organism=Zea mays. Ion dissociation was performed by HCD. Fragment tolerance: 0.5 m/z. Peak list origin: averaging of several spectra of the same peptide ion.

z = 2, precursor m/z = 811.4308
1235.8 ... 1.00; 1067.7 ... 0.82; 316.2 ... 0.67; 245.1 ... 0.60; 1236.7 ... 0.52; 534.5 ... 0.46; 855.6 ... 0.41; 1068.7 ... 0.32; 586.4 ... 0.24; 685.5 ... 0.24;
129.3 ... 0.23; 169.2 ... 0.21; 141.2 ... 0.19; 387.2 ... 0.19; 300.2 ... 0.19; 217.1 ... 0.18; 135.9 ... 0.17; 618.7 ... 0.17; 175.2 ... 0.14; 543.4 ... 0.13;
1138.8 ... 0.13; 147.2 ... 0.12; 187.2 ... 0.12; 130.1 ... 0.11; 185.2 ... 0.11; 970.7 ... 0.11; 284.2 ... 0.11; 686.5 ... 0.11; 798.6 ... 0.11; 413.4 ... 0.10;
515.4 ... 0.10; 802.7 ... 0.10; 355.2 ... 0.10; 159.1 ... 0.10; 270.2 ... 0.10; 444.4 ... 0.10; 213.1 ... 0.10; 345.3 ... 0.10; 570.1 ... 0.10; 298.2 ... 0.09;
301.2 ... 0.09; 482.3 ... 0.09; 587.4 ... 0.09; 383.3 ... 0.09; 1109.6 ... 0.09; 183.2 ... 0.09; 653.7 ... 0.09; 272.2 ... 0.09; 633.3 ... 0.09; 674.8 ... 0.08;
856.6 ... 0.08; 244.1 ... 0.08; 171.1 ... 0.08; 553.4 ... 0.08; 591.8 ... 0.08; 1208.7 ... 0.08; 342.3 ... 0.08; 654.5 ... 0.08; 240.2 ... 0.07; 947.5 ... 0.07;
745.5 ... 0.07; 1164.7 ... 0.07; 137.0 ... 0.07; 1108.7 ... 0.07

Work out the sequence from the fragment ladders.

Precursor record: m/z 811.4308 | charge 2+ | neutral mass 1620.847 Da.

y ladder from the C-terminus, baseline water + proton = 19.018:
y1 175.2: +156.2 = R
y3 345.3: +170.1 = possibly A + V, or G + L/I (order not shown)
y4 444.4: +99.1 = V
y5 515.4: +71.0 = A
y6 586.4: +71.0 = A
y7 685.5: +99.1 = V
y8 798.6: +113.1 = L/I
y9 855.6: +57.0 = G
y10 970.7: +115.1 = D
y11 1067.7: +97.0 = P
y12 1138.8: +71.1 = A
y13 1235.8: +97.0 = P
Delta (MH+ - last y): 386.1 = residues not identified by this step

b series, N-terminal end first, starting from the mass of a proton (1.007):
b2 245.1: +244.1 = possibly D + E, or F + P, or L/I + M, or M(+15.99) + P (order not shown)
b3 316.2: +71.1 = A
b4 387.2: +71.0 = A

Reading, N- to C-terminus: [gap 244.1]AAPAPDGLVAAV[gap 170.1]R (unresolved stretches are given as masses). Mass does not tell L from I, so L stands for either.

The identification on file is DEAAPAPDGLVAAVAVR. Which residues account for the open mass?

244.1 = DE (calculated 244.070)
170.1 = AV (calculated 170.106)
Its calculated mass is 1620.847 Da, and the precursor gives 1620.847.

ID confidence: 99%
Peak annotations: 175.2 -> y1, 217.1 -> a2, 245.1 -> b2, 298.2 -> b3-H2O, 316.2 -> b3, 345.3 -> y3, 387.2 -> b4, 444.4 -> y4, 515.4 -> y5, 534.5 -> y11++, 570.1 -> y12++, 586.4 -> y6, 587.4 -> y6 isotope, 685.5 -> y7, 686.5 -> y7 isotope, 798.6 -> y8, 802.7 -> precursor-H2O++, 855.6 -> y9, 856.6 -> y9 isotope, 970.7 -> y10, 1067.7 -> y11, 1068.7 -> y11 isotope, 1138.8 -> y12, 1235.8 -> y13, 1236.7 -> y13 isotope